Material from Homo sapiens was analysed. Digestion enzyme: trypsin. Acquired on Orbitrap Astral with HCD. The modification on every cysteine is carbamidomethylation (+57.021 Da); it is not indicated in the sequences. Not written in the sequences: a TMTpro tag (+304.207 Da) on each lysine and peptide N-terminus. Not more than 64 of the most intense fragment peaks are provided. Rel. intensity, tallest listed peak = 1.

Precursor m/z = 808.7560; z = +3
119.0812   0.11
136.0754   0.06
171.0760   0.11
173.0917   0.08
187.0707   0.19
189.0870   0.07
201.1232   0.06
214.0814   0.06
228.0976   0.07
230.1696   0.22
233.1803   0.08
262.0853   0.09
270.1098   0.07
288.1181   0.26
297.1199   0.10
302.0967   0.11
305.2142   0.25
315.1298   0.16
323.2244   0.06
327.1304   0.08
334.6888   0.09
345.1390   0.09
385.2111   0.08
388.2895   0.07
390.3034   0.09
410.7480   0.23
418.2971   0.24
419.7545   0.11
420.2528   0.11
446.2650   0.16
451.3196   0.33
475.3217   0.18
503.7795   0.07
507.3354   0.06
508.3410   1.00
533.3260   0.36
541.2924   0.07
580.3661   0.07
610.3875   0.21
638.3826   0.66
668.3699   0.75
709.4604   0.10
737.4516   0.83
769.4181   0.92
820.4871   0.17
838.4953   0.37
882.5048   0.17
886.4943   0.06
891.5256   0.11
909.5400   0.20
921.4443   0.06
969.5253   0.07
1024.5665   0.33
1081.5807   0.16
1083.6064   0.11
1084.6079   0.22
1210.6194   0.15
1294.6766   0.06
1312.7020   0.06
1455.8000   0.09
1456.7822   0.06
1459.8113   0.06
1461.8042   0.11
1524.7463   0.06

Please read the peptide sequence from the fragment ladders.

Precursor m/z 808.7560 at 3+ works out to 2423.246 Da neutral mass.

Here is the y series, read from the C-terminus and starting from water plus a proton (19.018):
y1 451.3196: +432.3018 = K(+304.21)
y2 508.3410: +57.0214 = G
y3 668.3699: +160.0289 = C(+57.02)
y4 769.4181: +101.0482 = T
y5 882.5048: +113.0867 = L/I
y6 969.5253: +87.0205 = S
Whole peptide (MH+) minus the last y ion: 1454.73 = an open gap

b series | from N-terminus | start H+ (1.007):
b1 418.2971: +417.2898 = L/I with the terminal +304.21
b2 475.3217: +57.0246 = G
b3 638.3826: +163.0609 = Y
b4 737.4516: +99.0690 = V
b5 838.4953: +101.0437 = T
b6 909.5400: +71.0447 = A
b7 1024.5665: +115.0265 = D
b8 1081.5807: +57.0142 = G
b9 1210.6194: +129.0387 = E

b 1210.6194 plus y 969.5253 differs from the neutral mass plus two protons by 245.12 = an open gap

Sequence with mass gaps: LGYVTADGE[245.12 Da]SLTCGK. L stands for leucine or isoleucine, which have the same mass.

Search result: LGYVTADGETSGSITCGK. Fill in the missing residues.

Gap 245.12 -> TSG (245.101)
Calculated mass 2423.250 Da; observed 2423.246 Da.

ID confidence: confident, 99%
Assigned peaks:
  136.08 Y immonium
  171.08 int(TS-H2O)
  173.09 int(TA)
  187.07 int(AD)
  189.09 int(TS)
  201.12 int(VT)
  262.09 int(TC)
  270.11 int(TAD-H2O)
  288.12 int(TAD)
  302.10 int(DGE)
  305.21 cleaved tag
  334.69 y_3++
  345.14 int(TADG)
  385.21 y_4++
  390.30 a_1+
  418.30 b_1+
  451.32 y_1+
  475.32 b_2+
  508.34 y_2+
  610.39 a_3+
  638.38 b_3+
  668.37 y_3+
  709.46 a_4+
  737.45 b_4+
  769.42 y_4+
  820.49 b_5-H2O+
  838.50 b_5+
  882.50 y_5+
  891.53 b_6-H2O+
  909.54 b_6+
  969.53 y_6+
  1024.57 b_7+
  1081.58 b_8+
  1210.62 b_9+
  1524.75 b_13-H2O+